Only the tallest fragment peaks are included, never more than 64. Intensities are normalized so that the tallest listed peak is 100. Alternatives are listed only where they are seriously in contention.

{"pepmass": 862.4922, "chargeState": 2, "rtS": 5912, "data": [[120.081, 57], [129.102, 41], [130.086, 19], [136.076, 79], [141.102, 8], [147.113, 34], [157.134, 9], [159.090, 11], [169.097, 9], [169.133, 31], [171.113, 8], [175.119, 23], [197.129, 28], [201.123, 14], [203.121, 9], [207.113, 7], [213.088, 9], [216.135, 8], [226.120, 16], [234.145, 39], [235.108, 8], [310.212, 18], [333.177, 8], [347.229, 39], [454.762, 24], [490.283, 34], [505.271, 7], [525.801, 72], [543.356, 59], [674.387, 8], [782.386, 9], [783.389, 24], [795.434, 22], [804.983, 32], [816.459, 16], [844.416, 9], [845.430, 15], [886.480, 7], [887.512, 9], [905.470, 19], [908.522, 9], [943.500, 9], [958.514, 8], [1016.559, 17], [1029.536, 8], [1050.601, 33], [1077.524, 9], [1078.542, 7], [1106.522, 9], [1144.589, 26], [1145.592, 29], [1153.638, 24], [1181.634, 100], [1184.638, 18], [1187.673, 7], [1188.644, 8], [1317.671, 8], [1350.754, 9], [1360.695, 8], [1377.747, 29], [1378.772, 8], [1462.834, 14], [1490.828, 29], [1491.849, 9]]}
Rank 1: DREAPLILAAMPVLSK
How sure: 99%
Mods: none
Elemental formula: C77H134N20O22S
Theoretical neutral mass: 1722.9702 Da
Precursor mass error: -0.2 ppm
Matched intensity: 58%
Bond coverage: 9 of 15
Precursor neutral mass: 1722.970 Da
Stretches of unproven order: R2-I7, P12-V13
Assigned peaks:
| m/z | ion |
|---|---|
| 1181.634 | b11 |
| 525.801 | b10++ |
| 543.356 | y5 |
| 129.102 | y1-H2O |
| 347.229 | y3 |
| 234.145 | y2 |
| 490.283 | b9++ |
| 147.113 | y1 |
| 1050.601 | b10 |
| 804.983 | y15++ |
| 169.133 | internal-PV-CO |
| 1377.747 | b13 |
| 1490.828 | b14 |
| 197.129 | internal-PV |
| 454.762 | b8++ |
| 1153.638 | a11 |
| 795.434 | b7 |
| 130.086 | y1-NH3 |
| 310.212 | internal-PVL |
| 816.459 | y8 |
| 201.123 | internal-LS |
| 908.522 | b8 |
| 169.097 | internal-AP |
| 216.135 | y2-H2O |
| 141.102 | internal-AP-CO |
| 674.387 | y6 |

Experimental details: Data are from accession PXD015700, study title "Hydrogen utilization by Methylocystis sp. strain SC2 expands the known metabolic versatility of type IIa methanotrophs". Organism of origin: Methylocystis hydrogenophila. Recorded for this sample: strain: SC2; material: cells. Peptides were generated by digestion with trypsin. Spectra from Q Exactive.